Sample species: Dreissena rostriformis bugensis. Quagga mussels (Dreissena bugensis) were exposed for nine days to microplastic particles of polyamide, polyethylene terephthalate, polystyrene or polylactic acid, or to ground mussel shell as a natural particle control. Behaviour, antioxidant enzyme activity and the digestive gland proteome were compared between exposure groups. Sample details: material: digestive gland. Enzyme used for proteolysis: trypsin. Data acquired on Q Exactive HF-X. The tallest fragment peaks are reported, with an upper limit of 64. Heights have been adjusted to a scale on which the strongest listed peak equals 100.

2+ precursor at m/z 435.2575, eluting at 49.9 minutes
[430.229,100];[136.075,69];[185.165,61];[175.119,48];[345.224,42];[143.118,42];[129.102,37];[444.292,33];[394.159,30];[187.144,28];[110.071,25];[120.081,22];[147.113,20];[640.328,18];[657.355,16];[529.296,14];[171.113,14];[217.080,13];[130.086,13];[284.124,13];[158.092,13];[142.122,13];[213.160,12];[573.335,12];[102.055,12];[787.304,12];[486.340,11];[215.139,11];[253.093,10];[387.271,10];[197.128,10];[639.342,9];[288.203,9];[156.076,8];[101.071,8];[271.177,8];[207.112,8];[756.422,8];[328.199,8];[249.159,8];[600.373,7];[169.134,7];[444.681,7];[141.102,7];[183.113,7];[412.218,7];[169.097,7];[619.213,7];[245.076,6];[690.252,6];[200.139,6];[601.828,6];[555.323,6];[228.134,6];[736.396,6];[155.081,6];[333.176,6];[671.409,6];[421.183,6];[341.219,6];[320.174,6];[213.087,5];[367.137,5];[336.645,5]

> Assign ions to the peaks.
imm. Q 101.07
imm. E 102.06
y(1)-H2O 129.10
y(1)-NH3 130.09
y(1) 147.11
a(2) 185.17
b(2) 213.16
int PGE 284.12
y(6)-H2O^2+ 320.17
y(3) 333.18
b(3) 341.22
y(4)-H2O 412.22
y(4) 430.23
y(5) 529.30
y(6)-H2O 639.34
y(6)-NH3 640.33
y(6) 657.36
y(7) 756.42

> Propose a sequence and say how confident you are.
LVQVPGEK, 99%

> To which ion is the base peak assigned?
Peak m/z 430.229 -> y(4): the last 4 residues (PGEK), charge 1+.